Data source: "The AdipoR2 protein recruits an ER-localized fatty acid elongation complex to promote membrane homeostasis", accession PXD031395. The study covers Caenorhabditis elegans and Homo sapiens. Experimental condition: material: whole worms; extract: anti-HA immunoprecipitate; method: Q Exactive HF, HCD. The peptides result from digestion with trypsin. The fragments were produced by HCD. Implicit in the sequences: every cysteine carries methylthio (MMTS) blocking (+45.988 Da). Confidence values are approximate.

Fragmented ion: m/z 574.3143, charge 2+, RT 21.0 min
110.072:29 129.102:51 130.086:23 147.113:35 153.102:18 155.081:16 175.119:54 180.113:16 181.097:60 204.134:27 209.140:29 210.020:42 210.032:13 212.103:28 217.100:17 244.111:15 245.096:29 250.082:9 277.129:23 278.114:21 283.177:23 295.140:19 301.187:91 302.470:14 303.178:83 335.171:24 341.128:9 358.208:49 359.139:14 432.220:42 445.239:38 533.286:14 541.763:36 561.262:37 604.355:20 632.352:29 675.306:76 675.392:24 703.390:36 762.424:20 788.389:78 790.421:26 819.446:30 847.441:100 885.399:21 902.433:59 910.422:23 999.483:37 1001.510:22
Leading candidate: RYVNVASGPGK
Confidence: confident, 99%
Elemental formula: C50H82N16O15
Bonds covered: 7 of 10
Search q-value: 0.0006
Organism: Caenorhabditis elegans
Observed mass: 1146.614 Da
Order not fixed by the main ion series: R1-N4
Peak labels:
110.072 29 none
129.102 51 y1-H2O
130.086 23 y1-NH3
147.113 35 y1
153.102 18 none
155.081 16 none
175.119 54 none
180.113 16 none
181.097 60 none
204.134 27 y2
209.140 29 none
210.020 42 none
210.032 13 none
212.103 28 internal-GPG
217.100 17 none
244.111 15 none
245.096 29 none
250.082 9 none
277.129 23 none
278.114 21 none
283.177 23 y3-H2O
295.140 19 none
301.187 91 y3
302.470 14 none
303.178 83 none
335.171 24 none
341.128 9 none
358.208 49 y4
359.139 14 none
432.220 42 none
445.239 38 y5
533.286 14 b4
541.763 36 none
561.262 37 none
604.355 20 a5
632.352 29 b5
675.306 76 none
675.392 24 a6
703.390 36 b6
762.424 20 a7
788.389 78 none
790.421 26 b7
819.446 30 a8
847.441 100 b8
885.399 21 none
902.433 59 none
910.422 23 none
999.483 37 none
1001.510 22 b10